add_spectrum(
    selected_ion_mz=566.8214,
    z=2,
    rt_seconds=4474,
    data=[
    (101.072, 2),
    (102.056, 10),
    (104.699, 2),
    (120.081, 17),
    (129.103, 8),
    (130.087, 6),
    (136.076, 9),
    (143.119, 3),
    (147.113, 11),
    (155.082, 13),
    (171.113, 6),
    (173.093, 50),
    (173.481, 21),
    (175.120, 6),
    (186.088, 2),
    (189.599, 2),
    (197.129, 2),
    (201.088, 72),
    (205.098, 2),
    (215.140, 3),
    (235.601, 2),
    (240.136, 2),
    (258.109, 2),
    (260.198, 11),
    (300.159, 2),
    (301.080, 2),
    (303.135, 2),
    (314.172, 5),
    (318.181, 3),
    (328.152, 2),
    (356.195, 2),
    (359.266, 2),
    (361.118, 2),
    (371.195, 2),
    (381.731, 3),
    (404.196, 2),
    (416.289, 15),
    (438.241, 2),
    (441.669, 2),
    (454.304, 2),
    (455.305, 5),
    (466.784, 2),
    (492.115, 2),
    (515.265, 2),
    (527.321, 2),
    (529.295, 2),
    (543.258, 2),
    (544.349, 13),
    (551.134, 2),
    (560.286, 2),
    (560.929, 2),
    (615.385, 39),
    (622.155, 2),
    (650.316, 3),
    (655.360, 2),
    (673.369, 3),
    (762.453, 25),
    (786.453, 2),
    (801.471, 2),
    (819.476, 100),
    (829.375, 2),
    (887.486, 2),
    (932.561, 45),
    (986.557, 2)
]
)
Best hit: AELGFAQGVLK - high, 99%
Monoisotopic mass: 1131.6288 Da
Mass error: -0.5 ppm
Share of listed intensity explained: 80%
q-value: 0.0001
From protein: Methyl-accepting chemotaxis protein (DVU_2295, Q729Q4)
Protein positions: 363-373
Protein's organism: Nitratidesulfovibrio vulgaris
Neutral mass: 1131.628 Da
Residues the ladder does not order: A1-E2
Ion assignments: 147.113 [y1 +K], 260.198 [y2 +L], 359.266 [y3 +V], 416.289 [y4 +G], 544.349 [y5 +Q], 615.385 [y6 +A], 762.453 [y7 +F], 381.731 [y7²⁺], 819.476 [y8 +G], 932.561 [y9 +L], 466.784 [y9²⁺], 201.088 [b2 +AE], 314.172 [b3 +L], 371.195 [b4 +G], 129.103 [y1-H2O], 130.087 [y1-NH3], 527.321 [y5-NH3], 173.093 [a2], 143.119 [int LG-CO], 171.113 [int LG], 186.088 [int QG], 205.098 [int GF], 300.159 [int ELG], 318.181 [int LGF], 356.195 [int AQGV], 404.196 [int GFAQ], 101.072 [imm. Q], 102.056 [imm. E], 120.081 [imm. F]

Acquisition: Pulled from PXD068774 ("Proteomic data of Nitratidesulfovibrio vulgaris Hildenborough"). Sample species: Nitratidesulfovibrio vulgaris str. Hildenborough. Sample conditions: strain: Hildenborough DSM 644; material: whole cell pellet; treatment: no sulfamethoxazole; dose: 0 µM; medium: hydrogen, acetate, sulfate; time: day 31, late stationary phase; extract: tryptic digest of crude extract. The digest was prepared with trypsin. The peptide ions were fragmented by HCD; the mass spectrometer was Orbitrap Fusion.